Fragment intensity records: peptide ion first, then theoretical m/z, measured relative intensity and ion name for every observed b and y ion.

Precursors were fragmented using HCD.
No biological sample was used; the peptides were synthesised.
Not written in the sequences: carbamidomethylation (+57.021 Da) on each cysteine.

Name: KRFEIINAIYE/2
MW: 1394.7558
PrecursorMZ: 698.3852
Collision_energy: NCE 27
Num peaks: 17
148.060 70 y1
311.124 999 y2
394.245 10 b6++
424.208 50 y3
451.266 50 b7++
486.785 779 b8++
495.245 10 y4
543.327 559 b9++
561.314 50 b4
609.288 10 y5
624.859 240 b10++
674.398 100 b5
787.482 150 b6
901.525 110 b7
972.562 430 b8
1085.647 929 b9
1248.710 40 b10

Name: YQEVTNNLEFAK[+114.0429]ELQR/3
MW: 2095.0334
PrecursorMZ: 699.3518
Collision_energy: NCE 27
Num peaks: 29
175.119 310 y1
292.129 989 b2
303.178 320 y2
394.225 110 y5++
416.262 330 y3
421.172 410 b3
429.743 120 y6++
503.277 330 y7++
520.240 170 b4
545.304 529 y4
567.799 80 y8++
621.288 50 b5
624.341 70 y9++
681.362 190 y10++
735.331 60 b6
738.384 260 y11++
776.376 50 b12++
787.442 579 y5
788.908 480 y12++
838.442 460 y13++
849.374 190 b7
858.479 699 y6
897.439 60 b14++
902.963 779 y14++
962.458 70 b8
1005.548 999 y7
1134.590 749 y8
1247.674 170 y9
1361.717 90 y10

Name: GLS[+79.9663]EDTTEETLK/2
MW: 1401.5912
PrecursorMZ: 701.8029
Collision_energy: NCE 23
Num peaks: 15
147.113 320 y1
171.113 230 b2
260.197 140 y2
338.111 310 b3
361.245 200 y3
467.154 90 b4
490.287 310 y4
582.181 220 b5
616.750 190 y10++
619.330 300 y5
720.377 549 y6
821.425 759 y7
936.452 999 y8
1065.495 320 y9
1232.493 649 y10

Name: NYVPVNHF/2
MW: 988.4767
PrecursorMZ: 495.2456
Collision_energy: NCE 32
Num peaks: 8
278.114 506 b2
303.145 337 y2
307.158 182 y5++
377.182 402 b3
417.188 324 y3
516.257 78 y4
613.309 999 y5
712.378 298 y6

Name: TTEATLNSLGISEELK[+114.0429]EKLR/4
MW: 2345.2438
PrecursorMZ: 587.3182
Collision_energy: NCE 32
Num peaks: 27
175.119 40 y1
203.103 90 b2
288.203 50 y2
332.145 10 b3
403.182 40 b4
416.298 40 y3
450.785 30 y6++
504.230 40 b5
515.306 50 y7++
545.341 50 y4
579.828 80 y8++
617.314 40 b6
623.344 509 y9++
679.886 140 y10++
708.396 999 y11++
731.357 40 b7
764.938 130 y12++
787.478 90 y5
808.454 140 y13++
818.389 80 b8
865.476 110 y14++
900.562 70 y6
922.018 20 y15++
1029.605 50 y7
1158.648 40 y8
1245.680 80 y9
1415.785 20 y11

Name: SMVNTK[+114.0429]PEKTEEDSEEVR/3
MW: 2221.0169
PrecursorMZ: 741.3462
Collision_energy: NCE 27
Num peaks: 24
219.080 539 b2
274.187 100 y2
318.148 120 b3
403.230 30 y3
432.191 50 b4
532.273 30 y4
533.239 60 b5
565.287 40 b9++
611.283 80 y10++
619.305 140 y5
675.805 40 y11++
724.331 779 y12++
734.332 160 y6
775.377 50 b6
802.367 20 b13++
845.400 370 y13++
863.374 210 y7
895.924 420 y14++
952.945 999 y15++
992.417 120 y8
1002.479 889 y16++
1093.464 170 y9
1221.559 40 y10
1447.655 140 y12

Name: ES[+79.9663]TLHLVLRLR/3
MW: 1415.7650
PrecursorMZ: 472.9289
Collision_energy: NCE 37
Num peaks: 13
175.119 160 y1
279.198 40 y4++
288.203 60 y2
328.732 180 y5++
385.274 579 y6++
444.304 20 y3
453.803 999 y7++
510.345 280 y8++
557.388 50 y4
560.869 60 y9++
656.457 120 y5
769.541 100 y6
906.600 10 y7

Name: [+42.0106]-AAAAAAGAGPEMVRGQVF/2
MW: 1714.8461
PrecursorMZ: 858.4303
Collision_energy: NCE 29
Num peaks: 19
166.086 50 y1
185.092 180 b2
256.129 519 b3
265.155 90 y2
327.166 909 b4
398.203 999 b5
469.241 549 b6
526.262 599 b7
597.299 150 b8
606.336 210 y5
836.445 140 y7
1062.540 460 y9
1119.562 719 y10
1190.599 180 y11
1247.620 579 y12
1266.626 70 b14
1318.657 270 y13
1389.694 80 y14
1451.706 80 b16